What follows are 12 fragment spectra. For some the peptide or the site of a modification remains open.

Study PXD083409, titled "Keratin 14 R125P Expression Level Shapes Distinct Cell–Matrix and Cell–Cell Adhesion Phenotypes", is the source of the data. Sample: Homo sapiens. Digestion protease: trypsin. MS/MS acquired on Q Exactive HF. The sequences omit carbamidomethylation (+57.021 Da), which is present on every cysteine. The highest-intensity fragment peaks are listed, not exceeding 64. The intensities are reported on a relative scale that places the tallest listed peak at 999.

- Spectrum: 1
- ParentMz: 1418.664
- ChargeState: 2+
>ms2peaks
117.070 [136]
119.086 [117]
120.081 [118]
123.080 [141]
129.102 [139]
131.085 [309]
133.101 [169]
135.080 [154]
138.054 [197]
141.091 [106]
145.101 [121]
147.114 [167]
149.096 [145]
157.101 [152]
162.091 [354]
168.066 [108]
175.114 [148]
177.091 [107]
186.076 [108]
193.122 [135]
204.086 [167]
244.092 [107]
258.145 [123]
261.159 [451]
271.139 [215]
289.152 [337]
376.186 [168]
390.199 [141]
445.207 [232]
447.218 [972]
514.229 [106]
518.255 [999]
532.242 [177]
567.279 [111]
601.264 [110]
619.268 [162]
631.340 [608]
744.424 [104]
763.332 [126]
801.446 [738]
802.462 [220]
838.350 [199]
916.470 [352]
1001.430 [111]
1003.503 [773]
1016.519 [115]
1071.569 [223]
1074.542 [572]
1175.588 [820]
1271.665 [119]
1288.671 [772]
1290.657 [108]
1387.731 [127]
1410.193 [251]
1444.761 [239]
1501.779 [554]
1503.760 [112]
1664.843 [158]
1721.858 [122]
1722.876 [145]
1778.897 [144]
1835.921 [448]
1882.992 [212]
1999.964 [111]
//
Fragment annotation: 147.114 = y1 +K, 390.199 = y3 +NE, 447.218 = y4 +G, 518.255 = y5 +A, 631.340 = y6 +L, 744.424 = y7 +L, 801.446 = y8 +G, 916.470 = y9 +D, 1003.503 = y10 +S, 1074.542 = y11 +A, 1175.588 = y12 +T, 1288.671 = y13 +L, 1387.731 = y14 +V, 1444.761 = y15 +G, 1501.779 = y16 +G, 1664.843 = y17 +Y, 1721.858 = y18 +G, 1778.897 = y19 +G, 1835.921 = y20 +G, 838.350 = b9, 1001.430 = b10 +Y, 129.102 = y1-H2O, 258.145 = y2-H2O, 244.092 = int NE, 120.081 = immonium F, 1722.876 = y18 13C
Ranked matches:
#1 FVSSSS[Formyl]SGAYGGGYGGVLTASDGLLAGNEK (very low)
#2 FVS[Formyl]SSSSGAYGGGYGGVLTASDGLLAGNEK (very low)
#3 FVSS[Formyl]SSSGAYGGGYGGVLTASDGLLAGNEK (very low)
#4 FVSSS[Formyl]SSGAYGGGYGGVLTASDGLLAGNEK (very low)

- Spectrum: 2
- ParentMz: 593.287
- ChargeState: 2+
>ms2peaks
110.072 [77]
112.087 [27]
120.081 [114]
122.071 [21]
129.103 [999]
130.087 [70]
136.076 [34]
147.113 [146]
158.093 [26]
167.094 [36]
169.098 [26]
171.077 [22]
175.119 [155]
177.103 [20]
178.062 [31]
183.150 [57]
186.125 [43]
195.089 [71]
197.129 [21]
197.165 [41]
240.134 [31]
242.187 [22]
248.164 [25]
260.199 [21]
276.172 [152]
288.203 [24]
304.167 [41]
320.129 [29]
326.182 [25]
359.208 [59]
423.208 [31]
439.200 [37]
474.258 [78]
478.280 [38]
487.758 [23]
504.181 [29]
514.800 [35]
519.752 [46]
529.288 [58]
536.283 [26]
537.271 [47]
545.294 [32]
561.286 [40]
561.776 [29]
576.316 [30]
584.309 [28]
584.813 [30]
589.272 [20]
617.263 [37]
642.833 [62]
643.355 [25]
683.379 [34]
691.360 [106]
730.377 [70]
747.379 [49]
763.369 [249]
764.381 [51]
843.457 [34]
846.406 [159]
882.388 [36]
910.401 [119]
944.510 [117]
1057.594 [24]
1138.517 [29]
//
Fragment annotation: 147.113 = y1 +K, 260.199 = y2 +I, 537.271 = y4 +M[Dioxidation]N, 763.369 = y6 +PE, 910.401 = y7 +M[Oxidation], 519.752 = y8²⁺ +K, 276.172 = b2 +FK, 423.208 = b3 +M[Oxidation], 129.103 = y1-H2O, 130.087 = y1-NH3, 242.187 = y2-H2O, 846.406 = y7-CH4SO, 359.208 = b3-CH4SO, 561.286 = precursor-CH4SO²⁺, 504.181 = int PEM[Dioxidation]N, 617.263 = int PEM[Dioxidation]NI, 120.081 = immonium F
Ranked matches:
#1 FKM[Oxidation]PEM[Dioxidation]NIK (high)

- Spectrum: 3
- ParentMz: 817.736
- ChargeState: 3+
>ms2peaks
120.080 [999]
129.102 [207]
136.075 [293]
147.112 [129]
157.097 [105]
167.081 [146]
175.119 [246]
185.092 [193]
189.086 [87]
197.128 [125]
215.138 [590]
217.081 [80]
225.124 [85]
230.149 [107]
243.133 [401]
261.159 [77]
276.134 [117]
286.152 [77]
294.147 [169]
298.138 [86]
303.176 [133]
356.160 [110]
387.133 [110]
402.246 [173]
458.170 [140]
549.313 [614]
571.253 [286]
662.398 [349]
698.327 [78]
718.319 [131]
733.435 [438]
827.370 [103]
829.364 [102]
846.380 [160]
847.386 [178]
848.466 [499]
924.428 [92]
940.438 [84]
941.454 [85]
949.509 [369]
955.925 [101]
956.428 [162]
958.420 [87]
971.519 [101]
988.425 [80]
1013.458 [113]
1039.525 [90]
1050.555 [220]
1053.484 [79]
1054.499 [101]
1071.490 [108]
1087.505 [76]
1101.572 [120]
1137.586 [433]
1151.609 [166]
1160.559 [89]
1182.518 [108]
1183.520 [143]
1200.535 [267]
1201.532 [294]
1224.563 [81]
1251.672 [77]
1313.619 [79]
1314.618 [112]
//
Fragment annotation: 175.119 = y1 +R, 303.176 = y2 +Q, 402.246 = y3 +V, 549.313 = y4 +F, 662.398 = y5 +I, 733.435 = y6 +A, 848.466 = y7 +D, 949.509 = y8 +T, 1050.555 = y9 +T, 1137.586 = y10 +S, 243.133 = b2 +EL, 1071.490 = b9, 1200.535 = b10 +E, 1313.619 = b11 +I, 286.152 = y2-NH3, 225.124 = b2-H2O, 356.160 = b3-H2O, 1053.484 = b9-H2O, 1182.518 = b10-H2O, 1183.520 = b10-NH3, 215.138 = a2, 189.086 = int ST, 217.081 = int TD, 261.159 = int IF, 120.080 = immonium F, 1201.532 = b10 13C, 1314.618 = b11 13C
Ranked matches:
#1 ELMGPWNKDEISTTDAIFVQR isolated at M+1 (moderate)

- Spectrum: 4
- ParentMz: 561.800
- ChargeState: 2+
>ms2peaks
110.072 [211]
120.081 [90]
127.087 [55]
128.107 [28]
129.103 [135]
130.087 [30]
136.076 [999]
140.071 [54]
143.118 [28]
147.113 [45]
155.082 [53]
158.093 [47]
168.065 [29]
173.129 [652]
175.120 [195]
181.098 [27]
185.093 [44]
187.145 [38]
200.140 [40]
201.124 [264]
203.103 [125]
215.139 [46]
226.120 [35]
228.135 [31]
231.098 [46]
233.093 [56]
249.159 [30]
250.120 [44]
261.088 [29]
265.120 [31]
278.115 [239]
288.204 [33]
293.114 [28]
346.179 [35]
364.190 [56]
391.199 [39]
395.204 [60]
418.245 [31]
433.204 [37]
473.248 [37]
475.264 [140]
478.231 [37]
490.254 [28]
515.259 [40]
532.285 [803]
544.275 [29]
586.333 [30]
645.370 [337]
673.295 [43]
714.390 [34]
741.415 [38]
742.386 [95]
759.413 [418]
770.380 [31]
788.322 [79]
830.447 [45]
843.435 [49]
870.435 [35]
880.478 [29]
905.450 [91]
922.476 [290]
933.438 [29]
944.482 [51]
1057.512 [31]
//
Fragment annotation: 175.120 = y1 +R, 418.245 = y3 +SK[Formyl], 475.264 = y4 +G, 532.285 = y5 +G, 645.370 = y6 +L, 759.413 = y7 +N, 922.476 = y8 +Y, 201.124 = b2 +SL, 364.190 = b3 +Y, 478.231 = b4 +N, 158.093 = y1-NH3, 515.259 = y5-NH3, 742.386 = y7-NH3, 905.450 = y8-NH3, 346.179 = b3-H2O, 173.129 = a2, 200.140 = int NL-CO, 228.135 = int NL, 250.120 = int YN-CO, 278.115 = int YN, 391.199 = int LYN, 136.076 = immonium Y
Ranked matches:
#1 SLYNLGGSK[Formyl]R (moderate)
#2 SLYNLGGS[Formyl]KR (very low)

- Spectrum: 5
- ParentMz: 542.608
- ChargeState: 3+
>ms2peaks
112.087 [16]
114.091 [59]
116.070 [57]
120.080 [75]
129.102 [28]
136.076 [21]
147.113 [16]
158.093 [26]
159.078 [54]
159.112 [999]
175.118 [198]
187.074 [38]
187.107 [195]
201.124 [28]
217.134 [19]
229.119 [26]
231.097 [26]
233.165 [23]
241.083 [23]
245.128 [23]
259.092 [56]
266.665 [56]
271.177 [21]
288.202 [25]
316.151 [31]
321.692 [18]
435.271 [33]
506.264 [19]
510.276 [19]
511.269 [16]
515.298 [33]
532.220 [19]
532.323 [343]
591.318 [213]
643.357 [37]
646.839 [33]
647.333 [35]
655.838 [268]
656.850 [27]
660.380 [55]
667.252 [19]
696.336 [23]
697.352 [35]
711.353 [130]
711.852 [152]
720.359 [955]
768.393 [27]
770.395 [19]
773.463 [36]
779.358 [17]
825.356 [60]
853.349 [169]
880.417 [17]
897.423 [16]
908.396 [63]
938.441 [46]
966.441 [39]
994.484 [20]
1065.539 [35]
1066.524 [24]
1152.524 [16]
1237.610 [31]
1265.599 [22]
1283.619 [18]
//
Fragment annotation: 175.118 = y1 +R, 288.202 = y2 +L, 435.271 = y3 +F, 532.323 = y4 +P, 266.665 = y4²⁺, 660.380 = y5 +Q, 773.463 = y6 +I, 506.264 = y8²⁺ +SE[Cation:Na], 591.318 = y10²⁺ +VA, 655.838 = y11²⁺ +E, 720.359 = y12²⁺ +E, 187.107 = b2 +SV, 316.151 = b3 +E, 853.349 = b8, 966.441 = b9 +I, 158.093 = y1-NH3, 271.177 = y2-NH3, 515.298 = y4-NH3, 643.357 = y5-NH3, 1065.539 = y9-NH3, 711.353 = y12-H2O²⁺, 711.852 = y12-NH3²⁺, 159.112 = a2, 825.356 = a8, 938.441 = a9, 201.124 = int VE-CO, 217.134 = int PF-CO, 229.119 = int VE, 231.097 = int EE-CO, 241.083 = int EE-H2O, 245.128 = int PF, 259.092 = int EE, 112.087 = immonium R-NH3, 120.080 = immonium F
Ranked matches:
#1 SVEEVASEIQPFLR with a sodium ion in place of a proton (+21.982 Da) (unlocalised) (high)

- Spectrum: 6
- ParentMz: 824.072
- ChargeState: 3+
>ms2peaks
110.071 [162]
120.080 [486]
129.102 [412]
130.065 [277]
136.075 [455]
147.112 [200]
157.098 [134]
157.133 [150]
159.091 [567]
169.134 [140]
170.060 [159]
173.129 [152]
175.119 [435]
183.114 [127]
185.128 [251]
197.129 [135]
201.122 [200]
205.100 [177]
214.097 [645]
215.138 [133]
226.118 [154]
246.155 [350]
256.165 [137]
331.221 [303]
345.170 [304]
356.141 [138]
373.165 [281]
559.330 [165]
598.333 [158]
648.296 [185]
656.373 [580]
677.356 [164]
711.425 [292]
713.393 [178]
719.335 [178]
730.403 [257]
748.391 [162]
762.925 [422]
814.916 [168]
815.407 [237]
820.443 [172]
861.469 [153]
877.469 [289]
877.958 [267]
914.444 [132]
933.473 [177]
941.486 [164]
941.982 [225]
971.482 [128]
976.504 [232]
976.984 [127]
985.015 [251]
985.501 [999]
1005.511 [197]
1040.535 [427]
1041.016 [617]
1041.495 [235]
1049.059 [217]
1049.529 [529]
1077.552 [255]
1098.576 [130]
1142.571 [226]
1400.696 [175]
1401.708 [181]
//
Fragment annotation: 175.119 = y1 +R, 331.221 = y2 +R, 559.330 = y4 +LD, 656.373 = y11²⁺, 713.393 = y12²⁺ +N, 762.925 = y13²⁺ +V, 820.443 = y14²⁺ +D, 877.958 = y15²⁺ +N[Deamidated], 941.982 = y16²⁺ +Q, 985.501 = y17²⁺ +S, 1049.529 = y18²⁺ +Q, 1142.571 = y19²⁺ +W, 373.165 = b2 +WW, 1098.576 = y9-NH3, 933.473 = y16-NH3²⁺, 976.504 = y17-H2O²⁺, 976.984 = y17-NH3²⁺, 1040.535 = y18-H2O²⁺, 1041.016 = y18-NH3²⁺, 345.170 = a2, 169.134 = int PV-CO, 173.129 = int SL-CO, 183.114 = int SL-H2O, 197.129 = int PV, 201.122 = int SL, 159.091 = immonium W
Ranked matches:
#1 WWQSQN[Deamidated]DVNPVSLQLDLDRR (moderate)
#2 WWQSQ[Deamidated]NDVNPVSLQLDLDRR (very low)

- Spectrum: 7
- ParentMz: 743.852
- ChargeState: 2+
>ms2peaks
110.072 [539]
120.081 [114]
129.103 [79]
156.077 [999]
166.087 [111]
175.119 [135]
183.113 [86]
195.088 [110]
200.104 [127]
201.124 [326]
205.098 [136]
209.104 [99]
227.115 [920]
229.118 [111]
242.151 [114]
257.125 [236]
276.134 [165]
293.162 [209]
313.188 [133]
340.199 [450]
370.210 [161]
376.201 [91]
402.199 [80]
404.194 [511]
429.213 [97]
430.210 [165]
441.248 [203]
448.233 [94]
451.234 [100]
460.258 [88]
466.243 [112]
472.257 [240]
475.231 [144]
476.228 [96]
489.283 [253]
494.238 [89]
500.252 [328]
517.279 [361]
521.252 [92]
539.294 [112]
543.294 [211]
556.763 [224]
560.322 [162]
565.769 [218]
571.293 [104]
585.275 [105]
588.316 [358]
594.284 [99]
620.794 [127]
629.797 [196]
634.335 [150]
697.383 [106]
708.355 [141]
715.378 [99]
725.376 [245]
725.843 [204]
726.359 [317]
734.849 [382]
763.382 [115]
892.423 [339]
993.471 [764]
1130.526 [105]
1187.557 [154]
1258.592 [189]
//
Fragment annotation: 175.119 = y1 +R, 521.252 = y4 +QMS, 634.335 = y5 +L, 763.382 = y6 +Q[Deamidated], 892.423 = y7 +E, 993.471 = y8 +T, 1130.526 = y9 +H, 565.769 = y9²⁺, 1187.557 = y10 +G, 594.284 = y10²⁺, 1258.592 = y11 +A, 629.797 = y11²⁺, 229.118 = b2 +EV, 494.238 = b5 +AGH, 556.763 = y9-H2O²⁺, 585.275 = y10-H2O²⁺, 620.794 = y11-H2O²⁺, 476.228 = b5-H2O, 201.124 = a2, 466.243 = a5, 734.849 = precursor-H2O²⁺, 110.072 = immonium H
Ranked matches:
#1 EVAGHTEQ[Deamidated]LQMSR (very high)

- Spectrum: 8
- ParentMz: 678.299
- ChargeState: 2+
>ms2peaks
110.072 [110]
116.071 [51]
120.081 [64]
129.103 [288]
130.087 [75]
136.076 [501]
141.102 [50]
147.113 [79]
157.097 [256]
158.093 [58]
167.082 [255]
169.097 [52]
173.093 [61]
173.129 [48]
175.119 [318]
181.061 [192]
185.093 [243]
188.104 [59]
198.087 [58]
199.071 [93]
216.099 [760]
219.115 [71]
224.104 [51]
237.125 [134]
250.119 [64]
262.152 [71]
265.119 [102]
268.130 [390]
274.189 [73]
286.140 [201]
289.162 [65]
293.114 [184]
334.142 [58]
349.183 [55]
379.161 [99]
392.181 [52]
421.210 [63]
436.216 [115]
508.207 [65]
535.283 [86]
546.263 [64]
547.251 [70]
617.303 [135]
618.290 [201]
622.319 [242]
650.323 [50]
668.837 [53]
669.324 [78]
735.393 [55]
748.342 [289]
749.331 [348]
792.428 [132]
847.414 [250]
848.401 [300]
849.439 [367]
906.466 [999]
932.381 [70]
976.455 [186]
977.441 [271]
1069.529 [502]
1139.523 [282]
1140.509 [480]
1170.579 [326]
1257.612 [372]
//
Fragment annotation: 175.119 = y1 +R, 289.162 = y2 +N, 547.251 = y4 +EQ[Deamidated], 618.290 = y5 +A, 749.331 = y6 +M, 848.401 = y7 +V, 977.441 = y8 +E, 1140.509 = y9 +Y, 216.099 = b2 +SQ, 379.161 = b3 +Y, 508.207 = b4 +E, 158.093 = y1-NH3, 198.087 = b2-H2O, 199.071 = b2-NH3, 188.104 = a2, 392.181 = int YEV, 136.076 = immonium Y
Ranked matches:
#1 SQYEVMAEQ[Deamidated]NR (moderate)
#2 SQYEVMAEQN[Deamidated]R (very low)

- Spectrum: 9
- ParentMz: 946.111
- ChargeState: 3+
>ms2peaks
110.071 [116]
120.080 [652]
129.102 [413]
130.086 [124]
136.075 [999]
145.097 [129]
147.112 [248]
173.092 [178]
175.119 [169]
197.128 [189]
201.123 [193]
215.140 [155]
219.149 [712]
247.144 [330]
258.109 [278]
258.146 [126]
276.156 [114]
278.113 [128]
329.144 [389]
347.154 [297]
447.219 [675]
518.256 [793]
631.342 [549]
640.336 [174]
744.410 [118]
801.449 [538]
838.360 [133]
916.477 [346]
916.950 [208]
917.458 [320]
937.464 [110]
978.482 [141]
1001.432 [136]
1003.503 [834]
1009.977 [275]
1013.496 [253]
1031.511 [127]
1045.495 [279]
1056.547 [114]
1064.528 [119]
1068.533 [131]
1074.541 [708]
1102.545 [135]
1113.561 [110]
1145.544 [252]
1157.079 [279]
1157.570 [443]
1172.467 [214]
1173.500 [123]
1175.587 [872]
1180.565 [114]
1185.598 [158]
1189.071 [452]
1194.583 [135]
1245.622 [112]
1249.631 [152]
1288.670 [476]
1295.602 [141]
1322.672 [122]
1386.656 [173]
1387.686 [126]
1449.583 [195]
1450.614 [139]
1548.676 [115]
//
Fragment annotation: 147.112 = y1 +K, 276.156 = y2 +E, 447.219 = y4 +GN, 518.256 = y5 +A, 631.342 = y6 +L, 801.449 = y8 +GL, 916.477 = y9 +D, 1003.503 = y10 +S, 1074.541 = y11 +A, 1175.587 = y12 +T, 1288.670 = y13 +L, 1194.583 = y26²⁺, 1295.602 = y28²⁺ +SS[Formyl], 247.144 = b2 +FV, 838.360 = b9, 1001.432 = b10 +Y, 1172.467 = b13 +GGG, 1449.583 = b16 +YGG, 1548.676 = b17 +V, 129.102 = y1-H2O, 130.086 = y1-NH3, 258.146 = y2-H2O, 1056.547 = y11-H2O, 1157.570 = y12-H2O, 219.149 = a2, 145.097 = int TA-CO, 173.092 = int TA, 197.128 = int LT-H2O, 215.140 = int LT, 278.113 = int YGG, 120.080 = immonium F, 136.075 = immonium Y
Ranked matches:
#1 FVSS[Formyl]SSSGAYGGGYGGVLTASDGLLAGNEK (very low)
#2 FVS[Formyl]SSSSGAYGGGYGGVLTASDGLLAGNEK (very low)
#3 FVSSSSS[Formyl]GAYGGGYGGVLTASDGLLAGNEK (very low)
#4 FVSSSS[Formyl]SGAYGGGYGGVLTASDGLLAGNEK (very low)

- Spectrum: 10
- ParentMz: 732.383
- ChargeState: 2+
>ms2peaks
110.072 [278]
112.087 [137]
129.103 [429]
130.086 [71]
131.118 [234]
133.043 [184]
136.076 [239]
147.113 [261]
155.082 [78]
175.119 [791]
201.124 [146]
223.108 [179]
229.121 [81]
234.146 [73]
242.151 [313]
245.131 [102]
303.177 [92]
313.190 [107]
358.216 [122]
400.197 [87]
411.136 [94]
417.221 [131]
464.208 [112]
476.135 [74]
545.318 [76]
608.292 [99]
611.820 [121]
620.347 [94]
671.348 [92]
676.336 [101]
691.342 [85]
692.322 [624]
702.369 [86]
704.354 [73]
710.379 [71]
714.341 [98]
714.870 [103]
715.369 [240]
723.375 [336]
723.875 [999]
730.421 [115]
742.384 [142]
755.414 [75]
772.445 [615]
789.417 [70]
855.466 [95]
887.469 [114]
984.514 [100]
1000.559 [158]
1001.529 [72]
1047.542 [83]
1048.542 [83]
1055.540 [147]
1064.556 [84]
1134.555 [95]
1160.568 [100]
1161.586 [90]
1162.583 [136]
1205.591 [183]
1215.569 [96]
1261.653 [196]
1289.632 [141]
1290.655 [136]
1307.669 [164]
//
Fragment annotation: 175.119 = y1 +R, 303.177 = y2 +Q, 417.221 = y3 +N, 545.318 = y4 +K, 772.445 = y6 +NI, 887.469 = y7 +D, 1000.559 = y8 +I, 611.820 = y10²⁺ +AE[Cation:Na], 242.151 = b2 +LQ, 313.190 = b3 +A, 464.208 = b4 +E[Cation:Na], 692.322 = b6 +ID, 1047.542 = b9 +NIK, 1161.586 = b10 +N, 1289.632 = b11 +Q, 400.197 = y3-NH3, 755.414 = y6-NH3, 1134.555 = y9-NH3, 1205.591 = y10-NH3, 1261.653 = a11, 723.375 = precursor-H2O²⁺, 723.875 = precursor-NH3²⁺, 112.087 = immonium R-NH3, 1048.542 = b9 13C
Ranked matches:
#1 LQAEIDNIKNQR plus a sodium ion in place of a proton (+21.982 Da), site not determined (high)

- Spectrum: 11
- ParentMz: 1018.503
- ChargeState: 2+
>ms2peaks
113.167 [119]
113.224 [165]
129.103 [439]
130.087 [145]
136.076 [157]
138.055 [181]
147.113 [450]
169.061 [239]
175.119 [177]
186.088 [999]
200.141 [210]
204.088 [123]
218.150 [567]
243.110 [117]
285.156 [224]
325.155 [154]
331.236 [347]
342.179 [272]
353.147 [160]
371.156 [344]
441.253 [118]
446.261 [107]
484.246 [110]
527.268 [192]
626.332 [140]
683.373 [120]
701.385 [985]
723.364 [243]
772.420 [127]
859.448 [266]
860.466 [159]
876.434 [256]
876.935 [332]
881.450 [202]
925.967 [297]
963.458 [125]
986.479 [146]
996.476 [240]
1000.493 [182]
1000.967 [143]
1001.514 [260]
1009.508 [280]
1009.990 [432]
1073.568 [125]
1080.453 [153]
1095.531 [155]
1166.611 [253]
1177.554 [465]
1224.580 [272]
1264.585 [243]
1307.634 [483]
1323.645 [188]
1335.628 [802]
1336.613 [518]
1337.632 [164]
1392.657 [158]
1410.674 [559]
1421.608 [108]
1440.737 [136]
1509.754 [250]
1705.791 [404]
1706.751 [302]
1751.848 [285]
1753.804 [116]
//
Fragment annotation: 147.113 = y1 +K, 218.150 = y2 +A, 331.236 = y3 +L, 446.261 = y4 +D, 701.385 = y7 +PGT, 772.420 = y8 +A, 859.448 = y9 +S, 1073.568 = y11 +VD, 1224.580 = y12 +E[Cation:Na], 1323.645 = y13 +V, 1410.674 = y14 +S, 1509.754 = y15 +V, 1751.848 = y18 +GGQ, 876.434 = y18²⁺, 925.967 = y19²⁺ +V, 186.088 = b2 +GQ, 285.156 = b3 +V, 342.179 = b4 +G, 626.332 = b7 +GQV, 963.458 = b10 +SVE[Cation:Na], 1177.554 = b12 +VD, 1264.585 = b13 +S, 1335.628 = b14 +A, 1705.791 = b18, 129.103 = y1-H2O, 130.087 = y1-NH3, 200.141 = y2-H2O, 683.373 = y7-H2O, 1392.657 = y14-H2O, 169.061 = b2-NH3, 325.155 = b4-NH3, 1307.634 = a14, 1009.508 = precursor-H2O²⁺, 1009.990 = precursor-NH3²⁺, 243.110 = int GGQ, 371.156 = int DSAP, 484.246 = int PGTDL, 876.935 = y18²⁺ 13C
Ranked matches:
#1 GQVGGQVSVEVDSAPGTDLAK with a sodium ion in place of a proton (+21.982 Da) (unlocalised) (high)

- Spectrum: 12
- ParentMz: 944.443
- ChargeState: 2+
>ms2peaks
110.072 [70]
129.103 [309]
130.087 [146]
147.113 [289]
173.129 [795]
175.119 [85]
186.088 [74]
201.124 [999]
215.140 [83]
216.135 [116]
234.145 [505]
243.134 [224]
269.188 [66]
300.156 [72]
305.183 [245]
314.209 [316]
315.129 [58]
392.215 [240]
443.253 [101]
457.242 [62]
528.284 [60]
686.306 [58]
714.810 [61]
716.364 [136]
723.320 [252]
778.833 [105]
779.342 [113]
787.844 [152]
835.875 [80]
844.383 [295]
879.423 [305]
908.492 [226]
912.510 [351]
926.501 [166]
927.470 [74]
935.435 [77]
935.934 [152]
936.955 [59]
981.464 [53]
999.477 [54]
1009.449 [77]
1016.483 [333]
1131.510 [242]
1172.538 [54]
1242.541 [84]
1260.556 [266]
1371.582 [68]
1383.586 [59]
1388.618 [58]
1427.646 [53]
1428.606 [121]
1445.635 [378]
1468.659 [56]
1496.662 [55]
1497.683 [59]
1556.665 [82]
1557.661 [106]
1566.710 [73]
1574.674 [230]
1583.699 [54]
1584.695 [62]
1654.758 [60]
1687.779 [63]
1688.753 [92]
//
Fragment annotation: 147.113 = y1 +K, 234.145 = y2 +S, 305.183 = y3 +A, 392.215 = y4 +S, 716.364 = y7 +NN[Ammonia-loss]L, 879.423 = y8 +Y, 1016.483 = y9 +H, 1131.510 = y10 +D, 1260.556 = y11 +E, 1388.618 = y12 +Q, 1445.635 = y13 +G, 723.320 = y13²⁺, 1574.674 = y14 +E, 787.844 = y14²⁺, 1687.779 = y15 +L, 844.383 = y15²⁺, 201.124 = b2 +SL, 314.209 = b3 +L, 443.253 = b4 +E, 1172.538 = b10, 1383.586 = b12 +NN[Ammonia-loss], 1496.662 = b13 +L, 1583.699 = b14 +S, 1654.758 = b15 +A, 129.103 = y1-H2O, 130.087 = y1-NH3, 216.135 = y2-H2O, 1242.541 = y11-H2O, 1371.582 = y12-NH3, 1428.606 = y13-NH3, 714.810 = y13-NH3²⁺, 1556.665 = y14-H2O, 1557.661 = y14-NH3, 778.833 = y14-H2O²⁺, 835.875 = y15-NH3²⁺, 173.129 = a2, 935.435 = precursor-H2O²⁺, 935.934 = precursor-NH3²⁺, 186.088 = int GQ, 215.140 = int LE-CO, 243.134 = int LE, 300.156 = int LEG, 315.129 = int EGQ, 110.072 = immonium H, 779.342 = y14-H2O²⁺ 13C, 1584.695 = b14 13C
Ranked matches:
#1 SLLEGQEDHYNN[Ammonia-loss]LSASK (very low)
#2 SLLEGQEDHYN[Ammonia-loss]NLSASK (very low)